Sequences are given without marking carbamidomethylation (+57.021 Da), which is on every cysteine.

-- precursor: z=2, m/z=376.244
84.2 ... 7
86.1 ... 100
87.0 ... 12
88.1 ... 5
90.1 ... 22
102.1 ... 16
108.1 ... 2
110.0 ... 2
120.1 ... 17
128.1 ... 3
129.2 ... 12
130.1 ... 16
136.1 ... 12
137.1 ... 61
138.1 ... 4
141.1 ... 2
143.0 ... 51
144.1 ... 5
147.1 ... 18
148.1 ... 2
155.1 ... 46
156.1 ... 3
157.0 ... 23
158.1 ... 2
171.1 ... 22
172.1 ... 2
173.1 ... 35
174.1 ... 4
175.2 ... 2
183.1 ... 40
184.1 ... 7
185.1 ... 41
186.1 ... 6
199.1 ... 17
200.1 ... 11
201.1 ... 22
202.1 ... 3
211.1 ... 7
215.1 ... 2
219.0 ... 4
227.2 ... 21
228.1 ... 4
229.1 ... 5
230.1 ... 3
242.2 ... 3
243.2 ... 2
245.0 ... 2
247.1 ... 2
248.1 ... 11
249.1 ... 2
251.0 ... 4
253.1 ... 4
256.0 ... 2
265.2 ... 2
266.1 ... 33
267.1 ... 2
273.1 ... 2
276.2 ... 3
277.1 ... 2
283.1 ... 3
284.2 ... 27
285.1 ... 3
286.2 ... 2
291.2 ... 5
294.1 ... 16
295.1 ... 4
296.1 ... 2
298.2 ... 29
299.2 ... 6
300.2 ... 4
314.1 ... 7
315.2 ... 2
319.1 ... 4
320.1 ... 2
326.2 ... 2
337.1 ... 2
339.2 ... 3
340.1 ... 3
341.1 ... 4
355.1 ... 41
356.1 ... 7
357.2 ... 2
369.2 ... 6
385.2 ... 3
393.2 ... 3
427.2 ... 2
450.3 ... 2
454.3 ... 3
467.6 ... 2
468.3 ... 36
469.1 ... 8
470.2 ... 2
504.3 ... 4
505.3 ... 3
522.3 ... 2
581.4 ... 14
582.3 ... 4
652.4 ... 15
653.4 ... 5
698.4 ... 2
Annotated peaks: 155.1 y1 +K(+8); 355.1 y3 +AE; 468.3 y4 +L; 581.4 y5 +I; 652.4 y6 +A; 171.1 b2 +VA; 137.1 y1-H2O; 143.0 a2; 266.1 b3-H2O or y2-H2O; 284.2 y2 or b3; 86.1 imm L/I; 356.1 y3 iso1; 469.1 y4 iso1; 582.3 y5 iso1; 653.4 y6 iso1
Best candidate: VAILAEK(+8)
Match probability: 99%
Could also be: none
Formula: C28[13C]6H62N6[15N]2O10; Theoretical neutral mass: 750.4731 Da; Bonds covered: 5 of 6; Measured neutral mass: 750.473 Da

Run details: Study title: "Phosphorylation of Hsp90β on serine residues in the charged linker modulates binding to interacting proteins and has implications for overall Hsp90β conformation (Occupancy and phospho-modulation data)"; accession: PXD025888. Biological source: Homo sapiens. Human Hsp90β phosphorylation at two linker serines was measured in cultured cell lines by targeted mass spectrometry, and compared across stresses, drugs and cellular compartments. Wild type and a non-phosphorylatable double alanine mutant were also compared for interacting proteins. Measurements were performed with Orbitrap Fusion as the instrument. Low-resolution MS/MS; allow 0.5 m/z on fragment masses.